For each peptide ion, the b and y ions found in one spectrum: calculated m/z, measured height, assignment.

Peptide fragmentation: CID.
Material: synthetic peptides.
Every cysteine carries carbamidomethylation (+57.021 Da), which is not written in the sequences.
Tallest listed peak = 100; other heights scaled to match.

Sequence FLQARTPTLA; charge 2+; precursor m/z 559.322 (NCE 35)
203.139/5 "y(2)"
261.160/9 "b(2)"
304.187/1 "y(3)"
359.206/2 "b(6) 2+"
365.216/2 "y(7) 2+"
389.218/13 "b(3)"
401.239/8 "y(4)"
429.246/17 "y(8) 2+"
458.256/13 "b(8) 2+"
460.255/6 "b(4)"
485.788/9 "y(9) 2+"
502.287/56 "y(5)"
514.798/100 "b(9) 2+"
616.357/8 "b(5)"
658.388/4 "y(6)"
717.404/12 "b(6)"
729.425/20 "y(7)"
814.457/1 "b(7)"
857.484/34 "y(8)"
915.505/13 "b(8)"
970.568/2 "y(9)"
1028.589/2 "b(9)"

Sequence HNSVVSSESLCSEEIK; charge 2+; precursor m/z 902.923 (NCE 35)
252.109/2 "b(2)"
260.197/5 "y(2)"
339.141/5 "b(3)"
389.239/5 "y(3)"
438.210/16 "b(4)"
464.212/4 "b(9) 2+"
483.234/1 "y(8) 2+"
518.282/4 "y(4)"
537.278/34 "b(5)"
547.755/1 "y(9) 2+"
591.271/2 "y(10) 2+"
600.769/1 "b(11) 2+"
605.314/16 "y(5)"
624.310/11 "b(6)"
634.787/1 "y(11) 2+"
644.285/3 "b(12) 2+"
684.322/1 "y(12) 2+"
711.342/7 "b(7)"
765.345/31 "y(6)"
777.372/2 "y(14) 2+"
829.870/4 "b(15) 2+"
834.393/3 "y(15) 2+"
840.385/29 "b(8)"
878.429/15 "y(7)"
927.417/6 "b(9)"
965.461/29 "y(8)"
1040.501/18 "b(10)"
1094.503/20 "y(9)"
1181.535/36 "y(10)"
1200.531/17 "b(11)"
1268.568/100 "y(11)"
1287.563/5 "b(12)"
1367.636/74 "y(12)"
1416.606/11 "b(13)"
1466.704/17 "y(13)"
1545.649/21 "b(14)"
1553.736/57 "y(14)"
1658.733/13 "b(15)"
1667.779/13 "y(15)"

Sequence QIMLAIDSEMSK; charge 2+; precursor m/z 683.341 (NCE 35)
234.145/5 "y(2)"
242.150/15 "b(2)"
365.185/10 "y(3)"
373.190/23 "b(3)"
405.189/3 "y(7) 2+"
486.274/11 "b(4)"
494.228/13 "y(4)"
497.250/19 "y(9) 2+"
557.312/21 "b(5)"
562.770/29 "y(10) 2+"
581.260/18 "y(5)"
619.312/30 "y(11) 2+"
670.396/16 "b(6)"
696.287/100 "y(6)"
785.423/8 "b(7)"
809.371/78 "y(7)"
872.455/5 "b(8)"
880.408/94 "y(8)"
993.492/34 "y(9)"
1001.497/3 "b(9)"
1124.533/49 "y(10)"
1132.538/6 "b(10)"
1219.570/15 "b(11)"
1237.617/16 "y(11)"

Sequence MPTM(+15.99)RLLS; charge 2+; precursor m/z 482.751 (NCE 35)
219.134/5 "y(2)"
229.101/6 "b(2)"
244.663/1 "y(4) 2+"
330.148/3 "b(3)"
332.218/1 "y(3)"
368.705/12 "y(6) 2+"
373.688/16 "b(6) 2+"
417.231/100 "y(7) 2+"
430.230/96 "b(7) 2+"
477.184/1 "b(4)"
488.319/5 "y(4)"
633.285/3 "b(5)"
635.354/9 "y(5)"
736.402/23 "y(6)"
746.369/16 "b(6)"
833.455/28 "y(7)"
859.453/3 "b(7)"

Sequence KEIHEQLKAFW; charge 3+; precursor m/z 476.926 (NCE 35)
186.118/1 "b(3) 2+"
205.097/53 "y(1)"
258.145/2 "b(2)"
276.152/8 "y(4) 2+"
319.169/13 "b(5) 2+"
352.166/15 "y(2)"
371.229/2 "b(3)"
383.198/13 "b(6) 2+"
423.203/6 "y(3)"
439.740/7 "b(7) 2+"
503.788/7 "b(8) 2+"
508.288/30 "b(4)"
529.775/19 "y(8) 2+"
551.298/16 "y(4)"
586.317/37 "y(9) 2+"
612.840/100 "b(10) 2+"
637.330/5 "b(5)"
650.838/77 "y(10) 2+"
664.382/23 "y(5)"
765.389/1 "b(6)"
792.440/10 "y(6)"
878.473/5 "b(7)"
921.483/5 "y(7)"
1006.568/1 "b(8)"
1058.542/1 "y(8)"

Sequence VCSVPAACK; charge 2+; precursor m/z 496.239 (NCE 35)
147.113/1 "y(1)"
225.112/1 "y(4) 2+"
260.106/31 "b(2)"
273.639/7 "y(5) 2+"
307.143/2 "y(2)"
323.173/1 "y(6) 2+"
347.138/8 "b(3)"
366.689/1 "y(7) 2+"
378.181/1 "y(3)"
446.704/28 "y(8) 2+"
449.218/1 "y(4)"
543.260/1 "b(5)"
546.270/68 "y(5)"
614.297/1 "b(6)"
645.339/11 "y(6)"
685.334/1 "b(7)"
732.371/100 "y(7)"
845.364/1 "b(8)"
892.402/3 "y(8)"

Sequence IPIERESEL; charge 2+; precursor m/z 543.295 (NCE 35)
211.144/4 "b(2)"
261.145/1 "y(2)"
305.190/1 "b(5) 2+"
317.164/1 "y(5) 2+"
324.228/1 "b(3)"
348.177/1 "y(3)"
369.711/1 "b(6) 2+"
413.227/2 "b(7) 2+"
438.227/3 "y(7) 2+"
453.271/2 "b(4)"
477.748/22 "b(8) 2+"
486.753/100 "y(8) 2+"
609.372/1 "b(5)"
633.320/3 "y(5)"
738.414/1 "b(6)"
762.363/9 "y(6)"
825.446/3 "b(7)"
875.447/14 "y(7)"
954.489/3 "b(8)"
972.500/11 "y(8)"